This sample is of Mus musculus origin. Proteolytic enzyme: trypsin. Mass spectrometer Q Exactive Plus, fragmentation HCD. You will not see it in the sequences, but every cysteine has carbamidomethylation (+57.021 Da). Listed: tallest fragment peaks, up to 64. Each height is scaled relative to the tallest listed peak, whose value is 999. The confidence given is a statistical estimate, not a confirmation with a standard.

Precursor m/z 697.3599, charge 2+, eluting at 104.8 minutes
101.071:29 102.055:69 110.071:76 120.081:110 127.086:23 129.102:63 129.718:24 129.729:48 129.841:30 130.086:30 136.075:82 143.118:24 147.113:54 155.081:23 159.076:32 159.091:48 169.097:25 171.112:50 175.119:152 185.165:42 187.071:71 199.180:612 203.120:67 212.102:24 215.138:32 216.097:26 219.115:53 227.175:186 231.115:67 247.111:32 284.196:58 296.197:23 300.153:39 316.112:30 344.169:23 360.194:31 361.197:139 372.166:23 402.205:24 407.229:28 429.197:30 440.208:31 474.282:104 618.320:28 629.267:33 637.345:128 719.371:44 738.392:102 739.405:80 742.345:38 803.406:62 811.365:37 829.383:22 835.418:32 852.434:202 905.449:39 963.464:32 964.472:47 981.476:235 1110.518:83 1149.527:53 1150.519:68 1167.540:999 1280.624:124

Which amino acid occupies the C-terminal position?
Arginine, R.

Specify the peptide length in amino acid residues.
Number of residues: 11.

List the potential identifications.
ILGEENTYLWR, 99%

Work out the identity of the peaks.
* 1167.540 = y9
* 199.180 = a2
* 981.476 = y7
* 852.434 = y6
* 227.175 = b2
* 175.119 = y1
* 361.197 = y2
* 637.345 = y4
* 1280.624 = y10
* 474.282 = y3
* 738.392 = y5
* 1110.518 = y8
* 136.075 = Imm-Y
* 187.071 = int(GE)
* 102.055 = Imm-E
* 1150.519 = y9-17
* 284.196 = b3
* 1149.527 = y9-18
* 171.112 = int(LG)
* 159.091 = Imm-W
* 300.153 = int(LGE)
* 963.464 = y7-18
* 159.076 = int(GE-28)
* 429.197 = int(LGEE)
* 316.112 = int(GEE)
* 216.097 = int(NT)
* 143.118 = int(LG-28)
* 344.169 = y2-17

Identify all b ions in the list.
b2 and b3.